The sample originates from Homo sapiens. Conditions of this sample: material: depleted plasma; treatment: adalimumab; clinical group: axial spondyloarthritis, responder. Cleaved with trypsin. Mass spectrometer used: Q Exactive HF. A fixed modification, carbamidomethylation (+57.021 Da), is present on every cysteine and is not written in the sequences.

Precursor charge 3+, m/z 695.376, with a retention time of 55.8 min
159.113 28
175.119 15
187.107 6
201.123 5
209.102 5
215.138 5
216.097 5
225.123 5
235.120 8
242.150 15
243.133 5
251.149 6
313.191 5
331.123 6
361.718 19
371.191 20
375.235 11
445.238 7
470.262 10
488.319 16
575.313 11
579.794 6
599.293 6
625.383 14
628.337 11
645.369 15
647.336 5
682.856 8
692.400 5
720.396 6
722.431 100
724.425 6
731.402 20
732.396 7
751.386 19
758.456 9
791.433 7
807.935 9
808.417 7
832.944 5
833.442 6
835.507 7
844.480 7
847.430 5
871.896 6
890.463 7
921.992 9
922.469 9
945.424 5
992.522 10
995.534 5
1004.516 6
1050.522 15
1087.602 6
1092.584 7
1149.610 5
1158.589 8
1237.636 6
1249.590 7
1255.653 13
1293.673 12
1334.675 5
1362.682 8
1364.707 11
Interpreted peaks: 175.119: y1 +R | 375.235: y3 +LS | 488.319: y4 +L | 625.383: y5 +H | 313.191: y5^2 | 722.431: y6 +P | 361.718: y6^2 | 835.507: y7 +L | 995.534: y8 +C | 1092.584: y9 +P | 1149.610: y10 +G | 575.313: y10^2 | 1293.673: y12 +GS | 647.336: y12^2 | 1364.707: y13 +A | 682.856: y13^2 | 751.386: y14^2 +H | 807.935: y15^2 +L | 921.992: y17^2 +Q[Deamidated]V | 242.150: b2 +LQ | 371.191: b3 +Q[Deamidated] | 470.262: b4 +V | 720.396: b6 +LH | 791.433: b7 +A | 992.522: b10 +GSG | 1249.590: b12 +PC | 1362.682: b13 +L | 225.123: b2-NH3 | 201.123: int(LS) | 209.102: int(HA) | 216.097: int(AGS) | 235.120: int(PH) | 251.149: int(LH)
Putative peptide: LQQ[Deamidated]VLHAGSGPCLPHLLSR
Est. probability: 95%
Calculated monoisotopic mass: 2083.0997 Da; Bond coverage: 15 of 18; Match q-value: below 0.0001; Taxon: Homo sapiens; Observed mass: 2083.106 Da; Residues whose order the peaks leave open: L1-Q2, G8-S9, L17-S18